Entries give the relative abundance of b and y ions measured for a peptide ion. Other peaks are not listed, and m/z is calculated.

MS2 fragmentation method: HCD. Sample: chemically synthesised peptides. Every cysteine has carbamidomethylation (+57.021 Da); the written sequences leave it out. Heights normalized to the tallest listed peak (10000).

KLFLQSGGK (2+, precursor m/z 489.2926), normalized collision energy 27
```text
849.483, 6802 y8
831.472, 400 b8
736.399, 10000 y7
717.429, 100 b6
630.397, 200 b5
589.330, 2200 y6
502.339, 400 b4
476.246, 1100 y5
389.255, 400 b3
348.188, 1300 y4
261.156, 600 y3
242.186, 1100 b2
204.134, 300 y2
147.113, 300 y1
```

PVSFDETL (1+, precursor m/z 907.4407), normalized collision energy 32
```text
776.346, 1801 b7
675.298, 3000 b6
546.256, 8101 b5
431.229, 2100 b4
362.192, 400 y3
284.160, 10000 b3
233.150, 2200 y2
197.128, 8398 b2
132.102, 500 y1
```

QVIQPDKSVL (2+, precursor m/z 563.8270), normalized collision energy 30
```text
995.552, 1471 b9
896.484, 2059 b8
809.452, 294 b7
786.436, 883 y7
658.377, 10000 y6
498.280, 2354 b9++
469.277, 1471 b4
448.745, 588 b8++
446.297, 588 y4
341.218, 2354 b3
231.170, 294 y2
228.134, 1765 b2
132.102, 1765 y1
```

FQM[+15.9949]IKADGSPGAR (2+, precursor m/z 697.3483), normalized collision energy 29
```text
1219.578, 200 b12
1118.562, 1801 y11
994.466, 400 b9
971.527, 3401 y10
907.434, 100 b8
858.443, 7798 y9
850.413, 1600 b7
735.386, 900 b6
730.348, 10000 y8
664.349, 500 b5
659.311, 4099 y7
623.814, 2100 y12++
559.785, 7500 y11++
544.284, 5698 y6
536.254, 2100 b4
487.262, 500 y5
486.267, 400 y10++
429.725, 700 y9++
423.170, 6699 b3
400.230, 2200 y4
303.178, 200 y3
276.134, 6299 b2
175.119, 1000 y1
```

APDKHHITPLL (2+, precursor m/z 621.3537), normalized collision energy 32
```text
1170.663, 200 y10
1110.605, 300 b10
1073.610, 800 y9
958.583, 400 y8
900.469, 7700 b8
830.488, 800 y7
799.421, 4299 b7
693.429, 800 y6
686.337, 2300 b6
585.835, 1899 y10++
555.806, 4800 b10++
549.278, 500 b5
537.309, 200 y9++
499.264, 3301 b9++
479.795, 400 y8++
450.738, 2900 b8++
443.286, 3301 y4
412.219, 900 b4
400.214, 600 b7++
343.672, 300 b6++
342.239, 10000 y3
284.124, 900 b3
245.186, 2100 y2
169.097, 700 b2
132.102, 500 y1
```

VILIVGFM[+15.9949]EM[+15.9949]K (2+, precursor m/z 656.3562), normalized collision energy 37
```text
1099.553, 200 y9
986.469, 400 y8
873.384, 1300 y7
774.316, 1600 y6
717.295, 300 y5
570.226, 500 y4
439.328, 400 b4
437.196, 100 y7++
423.191, 500 y3
326.244, 4700 b3
294.148, 1000 y2
213.160, 10000 b2
147.113, 200 y1
```

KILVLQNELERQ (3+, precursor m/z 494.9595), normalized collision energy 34
```text
938.567, 500 b8
916.448, 500 y7
809.524, 700 b7
788.390, 5601 y6
695.481, 1400 b6
674.347, 2900 y5
567.423, 3799 b5
545.304, 10000 y4
469.787, 300 b8++
454.339, 6001 b4
432.220, 8101 y3
405.266, 200 b7++
355.270, 1700 b3
348.244, 200 b6++
303.178, 3000 y2
284.215, 100 b5++
273.156, 300 y4++
242.186, 600 b2
147.076, 1100 y1
```

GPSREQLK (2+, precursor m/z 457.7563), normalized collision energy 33
```text
768.400, 5601 b7
760.431, 3101 y6
655.316, 10000 b6
527.257, 2600 b5
517.298, 400 y4
429.246, 2000 y7++
398.215, 1700 b4
388.255, 300 y3
384.704, 300 b7++
328.162, 1300 b6++
260.197, 1899 y2
155.081, 1200 b2
147.113, 8101 y1
```

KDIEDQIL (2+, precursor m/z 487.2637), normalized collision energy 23
```text
842.425, 7598 b7
729.341, 10000 b6
601.283, 600 b5
486.256, 500 b4
421.716, 400 b7++
365.174, 1300 b6++
357.213, 300 b3
245.186, 1100 y2
244.129, 100 b2
132.102, 4700 y1
```

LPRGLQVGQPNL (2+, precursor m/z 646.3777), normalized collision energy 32
```text
949.558, 10000 b9
821.499, 1400 b8
764.478, 1500 b7
665.409, 1400 b6
580.830, 100 b11++
537.351, 300 b5
523.809, 100 b10++
475.283, 600 b9++
411.253, 200 b8++
382.742, 200 b7++
367.245, 200 b3
343.198, 7500 y3
333.208, 200 b6++
246.145, 1200 y2
```